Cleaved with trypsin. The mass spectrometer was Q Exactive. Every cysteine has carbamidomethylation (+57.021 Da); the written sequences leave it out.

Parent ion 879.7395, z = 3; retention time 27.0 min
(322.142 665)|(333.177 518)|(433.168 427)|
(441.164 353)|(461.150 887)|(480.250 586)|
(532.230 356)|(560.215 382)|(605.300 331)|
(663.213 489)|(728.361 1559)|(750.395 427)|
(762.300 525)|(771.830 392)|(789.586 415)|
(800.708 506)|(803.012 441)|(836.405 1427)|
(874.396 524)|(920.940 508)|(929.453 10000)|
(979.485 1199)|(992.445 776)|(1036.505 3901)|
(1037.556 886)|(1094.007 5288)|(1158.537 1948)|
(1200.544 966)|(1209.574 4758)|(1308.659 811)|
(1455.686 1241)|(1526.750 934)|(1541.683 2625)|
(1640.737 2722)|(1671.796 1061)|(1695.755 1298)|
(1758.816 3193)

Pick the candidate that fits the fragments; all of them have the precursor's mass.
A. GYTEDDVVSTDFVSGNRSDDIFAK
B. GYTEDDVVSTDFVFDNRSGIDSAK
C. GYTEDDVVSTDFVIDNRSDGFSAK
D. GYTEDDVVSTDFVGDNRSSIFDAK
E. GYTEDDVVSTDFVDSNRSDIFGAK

D, peptide GYTEDDVVSTDFVGDNRSSIFDAK.

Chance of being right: 99%
Annotated peaks: 929.453: y17²⁺, 1094.007: y20²⁺, 1209.574: y11, 1036.505: y19²⁺, 1758.816: y16, 1158.537: y21²⁺, 728.361: y13²⁺, 836.405: y15²⁺, 1671.796: y15, 1200.544: y22-NH3²⁺, 461.150: internal TEDD, 1037.556: y9, 1308.659: y12, 322.142: b3, 480.250: y4, 762.300: b7-H2O, 333.177: y3, 920.940: y17-NH3²⁺, 433.168: b4-H2O, 605.300: y11²⁺